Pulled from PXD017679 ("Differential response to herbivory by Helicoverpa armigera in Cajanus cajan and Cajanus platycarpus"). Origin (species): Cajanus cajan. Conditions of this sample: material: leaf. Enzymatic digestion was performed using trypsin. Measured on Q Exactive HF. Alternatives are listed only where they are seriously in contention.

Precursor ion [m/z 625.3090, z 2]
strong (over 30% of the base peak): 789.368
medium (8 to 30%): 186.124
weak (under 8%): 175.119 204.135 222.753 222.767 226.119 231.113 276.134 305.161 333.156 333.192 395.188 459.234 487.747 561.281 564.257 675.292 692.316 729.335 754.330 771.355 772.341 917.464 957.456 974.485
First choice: GAFGKPQGTC(cam)AR
ID confidence: 99%
Mods: carbamidomethylation on C10
Formula: C52H84N18O16S
Calculated monoisotopic mass: 1248.6033 Da
Precursor error: +0.1 ppm
Share of listed intensity explained: 93%
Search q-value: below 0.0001
Measured neutral mass: 1248.603 Da
Order taken from the database: G1-A2, G8-A11
Assignments:
- y1, 175.119
- internal GK, 186.124
- internal PQ, 226.119
- b3, 276.134
- a4, 305.161
- b4, 333.156
- internal FGK, 333.192
- y7²⁺, 395.188
- y8²⁺, 459.234
- y9²⁺, 487.747
- y10²⁺, 561.281
- y5, 564.257
- y6-NH3, 675.292
- y6, 692.316
- y7-H2O, 771.355
- y7-NH3, 772.341
- y7, 789.368
- y8, 917.464
- y9-NH3, 957.456
- y9, 974.485